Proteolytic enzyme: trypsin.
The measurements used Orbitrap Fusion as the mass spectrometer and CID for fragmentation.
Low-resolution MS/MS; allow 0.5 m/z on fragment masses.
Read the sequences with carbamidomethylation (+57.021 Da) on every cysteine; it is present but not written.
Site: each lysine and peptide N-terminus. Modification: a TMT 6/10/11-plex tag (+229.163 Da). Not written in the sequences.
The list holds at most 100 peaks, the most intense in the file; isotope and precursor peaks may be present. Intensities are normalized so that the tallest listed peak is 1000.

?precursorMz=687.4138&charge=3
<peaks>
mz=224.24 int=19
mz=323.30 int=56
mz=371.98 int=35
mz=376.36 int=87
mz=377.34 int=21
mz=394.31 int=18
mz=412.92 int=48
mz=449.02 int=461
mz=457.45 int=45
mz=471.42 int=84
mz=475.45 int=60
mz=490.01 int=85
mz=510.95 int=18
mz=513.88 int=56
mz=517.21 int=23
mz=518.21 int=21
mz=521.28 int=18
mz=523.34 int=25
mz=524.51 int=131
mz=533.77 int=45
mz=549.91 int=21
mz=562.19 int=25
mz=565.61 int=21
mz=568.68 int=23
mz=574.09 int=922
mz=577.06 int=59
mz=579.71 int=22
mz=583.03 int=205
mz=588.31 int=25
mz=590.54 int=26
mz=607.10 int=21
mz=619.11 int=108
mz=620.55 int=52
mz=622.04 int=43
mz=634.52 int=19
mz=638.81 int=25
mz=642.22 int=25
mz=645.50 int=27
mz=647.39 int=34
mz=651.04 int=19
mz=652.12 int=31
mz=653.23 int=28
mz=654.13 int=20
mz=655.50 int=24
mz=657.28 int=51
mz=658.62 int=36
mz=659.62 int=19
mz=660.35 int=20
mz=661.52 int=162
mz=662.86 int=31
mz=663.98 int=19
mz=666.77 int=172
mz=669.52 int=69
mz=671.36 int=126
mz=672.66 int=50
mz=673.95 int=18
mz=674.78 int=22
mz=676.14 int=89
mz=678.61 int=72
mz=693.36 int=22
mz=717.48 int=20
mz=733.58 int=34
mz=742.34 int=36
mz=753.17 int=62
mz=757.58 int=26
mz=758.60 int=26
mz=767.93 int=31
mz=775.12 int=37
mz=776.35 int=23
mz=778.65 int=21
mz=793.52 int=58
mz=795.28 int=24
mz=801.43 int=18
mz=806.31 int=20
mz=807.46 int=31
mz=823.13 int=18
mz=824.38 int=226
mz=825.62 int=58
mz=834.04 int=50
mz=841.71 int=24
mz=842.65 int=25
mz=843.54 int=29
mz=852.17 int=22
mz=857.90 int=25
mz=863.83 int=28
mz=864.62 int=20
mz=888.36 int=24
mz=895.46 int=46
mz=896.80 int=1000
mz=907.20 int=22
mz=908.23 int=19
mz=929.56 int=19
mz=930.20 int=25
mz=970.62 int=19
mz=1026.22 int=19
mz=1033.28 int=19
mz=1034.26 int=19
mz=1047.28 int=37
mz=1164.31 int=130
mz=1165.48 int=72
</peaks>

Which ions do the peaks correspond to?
[(376.36, "y_1+"), (475.45, "y_2+"), (896.80, "y_7+"), (449.02, "y_7++"), (619.11, "y_11++"), (852.17, "y_16++"), (471.42, "b_3+"), (824.38, "b_7+"), (490.01, "b_9++"), (583.03, "b_11++"), (524.51, "b_10-H2O++"), (574.09, "b_11-H2O++"), (377.34, "y_1+ 13C")]

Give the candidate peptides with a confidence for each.
GAIPGQAPGSVPGPGLVK
Estimated confidence: confident
Alternatives: none

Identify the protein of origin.
Dynactin subunit 1 (DCTN1, Q14203), residues 1071 to 1088.